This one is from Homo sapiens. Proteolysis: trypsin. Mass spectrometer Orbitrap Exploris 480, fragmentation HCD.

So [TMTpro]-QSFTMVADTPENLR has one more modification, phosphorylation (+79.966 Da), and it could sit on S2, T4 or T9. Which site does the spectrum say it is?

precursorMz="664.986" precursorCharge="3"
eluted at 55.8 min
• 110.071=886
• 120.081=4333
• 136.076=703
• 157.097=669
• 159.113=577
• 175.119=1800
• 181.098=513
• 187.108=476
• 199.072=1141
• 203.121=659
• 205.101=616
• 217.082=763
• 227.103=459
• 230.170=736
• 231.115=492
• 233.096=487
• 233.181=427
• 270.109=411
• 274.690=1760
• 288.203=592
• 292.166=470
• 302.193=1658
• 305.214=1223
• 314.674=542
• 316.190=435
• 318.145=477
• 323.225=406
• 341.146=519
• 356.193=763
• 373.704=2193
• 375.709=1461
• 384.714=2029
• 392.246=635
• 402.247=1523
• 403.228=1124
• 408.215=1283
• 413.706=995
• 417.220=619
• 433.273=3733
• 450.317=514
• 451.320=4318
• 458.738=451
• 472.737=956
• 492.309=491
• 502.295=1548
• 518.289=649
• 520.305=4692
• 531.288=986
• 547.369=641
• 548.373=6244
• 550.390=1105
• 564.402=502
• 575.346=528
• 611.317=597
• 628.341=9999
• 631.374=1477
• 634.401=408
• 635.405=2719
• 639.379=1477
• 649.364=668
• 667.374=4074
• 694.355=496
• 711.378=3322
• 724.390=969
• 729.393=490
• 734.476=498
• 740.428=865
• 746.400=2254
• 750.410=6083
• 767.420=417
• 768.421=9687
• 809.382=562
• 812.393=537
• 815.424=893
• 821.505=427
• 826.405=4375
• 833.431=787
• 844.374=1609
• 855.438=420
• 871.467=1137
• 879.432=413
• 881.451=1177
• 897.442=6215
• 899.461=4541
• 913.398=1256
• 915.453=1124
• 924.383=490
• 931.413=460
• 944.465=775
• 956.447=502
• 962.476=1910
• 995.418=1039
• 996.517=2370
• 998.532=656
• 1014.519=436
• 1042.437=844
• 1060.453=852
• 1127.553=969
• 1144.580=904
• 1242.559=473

The observation of b4 at 768.421, b5 at 899.461 and y8 at 995.418 is consistent with T9 and inconsistent with T4. Localization to T9 is in line with b2 at 520.305, b4 at 768.421 and b5 at 899.461; localization to S2 is not. Site: T9. Peptide: [TMTpro]-QSFTMVADT[Phospho]PENLR.

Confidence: high, 99%
Ion assignments: 120.081: Imm-F, 175.119: y1, 203.121: MV-CO internal, 205.101: TM-CO internal, 227.103: PE internal, 231.115: MV internal, 233.096: TM internal, 288.203: y2, 305.214: intact tag, 314.674: y5++, 341.146: PEN internal, 356.193: y6-H3PO4++, 402.247: y3, 413.706: y7-H3PO4++, 433.273: b1, 492.309: a2, 502.295: b2-H2O, 520.305: b2, 531.288: y4, 611.317: y5-NH3, 628.341: y5, 639.379: a3, 649.364: b3-H2O, 667.374: b3, 711.378: y6-H3PO4, 740.428: a4, 750.410: b4-H2O, 768.421: b4, 826.405: y7-H3PO4, 871.467: a5, 881.451: b5-H2O, 897.442: y8-H3PO4, 899.461: b5, 924.383: y7, 995.418: y8, 996.517: y9-H3PO4, 998.532: b6, 1127.553: y10-H3PO4